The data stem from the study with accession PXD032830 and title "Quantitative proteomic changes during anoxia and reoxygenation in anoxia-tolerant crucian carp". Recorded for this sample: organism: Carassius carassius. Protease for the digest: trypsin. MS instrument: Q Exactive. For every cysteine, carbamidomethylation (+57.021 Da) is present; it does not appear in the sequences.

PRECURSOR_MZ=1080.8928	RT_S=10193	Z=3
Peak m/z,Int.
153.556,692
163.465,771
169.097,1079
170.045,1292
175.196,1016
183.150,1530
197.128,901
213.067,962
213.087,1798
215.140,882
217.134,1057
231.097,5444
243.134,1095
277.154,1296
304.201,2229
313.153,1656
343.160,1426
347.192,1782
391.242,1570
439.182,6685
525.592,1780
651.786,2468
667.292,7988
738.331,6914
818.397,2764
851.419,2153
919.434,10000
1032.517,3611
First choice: [Gln->pyro-Glu]-QPTELDALVFGHLFTILTTQLTNDELAEK
Assignment confidence: probable
Chemical formula: C147H230N34O48
Share of listed intensity explained: 68%
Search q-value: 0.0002
Precursor neutral mass: 3239.657 Da
Peak annotations: {"197.128": "internal-TI-H2O", "213.087": "internal-TE-H2O", "215.140": "internal-TI", "231.097": "internal-TE", "243.134": "internal-EL", "347.192": "y3", "439.182": "b4", "667.292": "b6", "738.331": "b7", "851.419": "b8", "919.434": "y8", "1032.517": "y9"}